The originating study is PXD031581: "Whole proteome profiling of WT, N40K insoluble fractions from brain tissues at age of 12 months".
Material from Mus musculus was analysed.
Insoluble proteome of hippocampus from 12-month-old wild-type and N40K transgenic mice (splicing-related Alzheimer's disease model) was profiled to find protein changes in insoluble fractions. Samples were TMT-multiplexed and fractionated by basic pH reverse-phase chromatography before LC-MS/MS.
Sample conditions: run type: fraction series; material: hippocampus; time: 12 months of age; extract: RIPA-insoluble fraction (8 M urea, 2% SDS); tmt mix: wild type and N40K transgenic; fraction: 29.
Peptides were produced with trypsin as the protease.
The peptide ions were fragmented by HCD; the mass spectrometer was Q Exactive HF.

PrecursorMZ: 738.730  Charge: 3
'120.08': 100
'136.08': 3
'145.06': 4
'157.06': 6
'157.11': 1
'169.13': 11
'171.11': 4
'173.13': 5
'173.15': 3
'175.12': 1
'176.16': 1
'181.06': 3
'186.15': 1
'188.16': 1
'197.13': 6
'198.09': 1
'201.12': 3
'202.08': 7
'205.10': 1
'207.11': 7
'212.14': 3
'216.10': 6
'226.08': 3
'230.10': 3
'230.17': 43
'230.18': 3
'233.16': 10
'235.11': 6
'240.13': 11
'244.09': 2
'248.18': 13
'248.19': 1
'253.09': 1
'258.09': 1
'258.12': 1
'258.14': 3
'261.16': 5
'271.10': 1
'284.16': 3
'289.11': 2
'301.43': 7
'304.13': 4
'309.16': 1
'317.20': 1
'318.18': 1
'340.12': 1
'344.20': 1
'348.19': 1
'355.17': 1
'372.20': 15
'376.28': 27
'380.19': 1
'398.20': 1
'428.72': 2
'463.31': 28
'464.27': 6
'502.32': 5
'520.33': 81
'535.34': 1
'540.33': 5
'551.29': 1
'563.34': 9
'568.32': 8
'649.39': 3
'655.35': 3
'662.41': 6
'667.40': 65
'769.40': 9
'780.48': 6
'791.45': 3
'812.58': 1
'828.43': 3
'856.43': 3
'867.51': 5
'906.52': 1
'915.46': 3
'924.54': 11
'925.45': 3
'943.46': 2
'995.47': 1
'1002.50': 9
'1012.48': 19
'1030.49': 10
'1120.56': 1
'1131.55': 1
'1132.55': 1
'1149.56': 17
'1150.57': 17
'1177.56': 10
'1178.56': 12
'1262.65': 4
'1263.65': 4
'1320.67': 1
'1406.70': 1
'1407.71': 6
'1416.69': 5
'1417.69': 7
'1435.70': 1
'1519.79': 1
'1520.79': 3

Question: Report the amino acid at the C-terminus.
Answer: That is lysine (K).

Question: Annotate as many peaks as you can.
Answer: [(120.08, "F immonium"), (520.33, "y3"), (667.40, "y4"), (230.17, "tag ion"), (463.31, "y2"), (376.28, "y1"), (1012.48, "b10-H2O"), (1150.57, "a11 13C"), (1149.56, "a11"), (372.20, "b3"), (1178.56, "b11 13C"), (924.54, "y7"), (169.13, "internal PV-CO"), (240.13, "internal LGS-H2O"), (1030.49, "b10"), (233.16, "internal FL-CO"), (1177.56, "b11"), (769.40, "b7"), (1002.50, "a10"), (568.32, "b5"), (207.11, "internal SF-CO"), (202.08, "internal SN"), (1417.69, "b14-H2O 13C"), (197.13, "internal PV"), (780.48, "y5"), (235.11, "internal SF"), (216.10, "b2"), (261.16, "internal FL"), (540.33, "a5"), (1416.69, "b14-H2O"), (173.13, "internal SL-CO"), (502.32, "y3-H2O"), (867.51, "y6"), (171.11, "internal LG"), (145.06, "internal GS"), (655.35, "b6"), (915.46, "a9"), (201.12, "internal SL"), (284.16, "internal PVS"), (856.43, "b8"), (258.14, "internal LGS"), (925.45, "b9-H2O"), (649.39, "y4-H2O"), (828.43, "a8"), (428.72, "b8++"), (943.46, "b9"), (289.11, "internal SNS"), (318.18, "internal FLG"), (344.20, "a3"), (355.17, "b3-NH3"), (551.29, "b5-NH3"), (198.09, "b2-H2O"), (906.52, "y7-H2O"), (398.20, "internal PVSN"), (205.10, "internal FG"), (271.10, "internal SNS-H2O"), (348.19, "internal SFL")]

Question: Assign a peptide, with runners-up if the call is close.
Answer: SQRPVSNSSSFLGSLFGSK(+229.16) (prob. 99%)

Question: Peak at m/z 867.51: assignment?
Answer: The signal at m/z 867.51 is annotated y6: the last 6 residues (SLFGSK), charge 1+.

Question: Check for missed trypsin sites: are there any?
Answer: Missed sites: 0.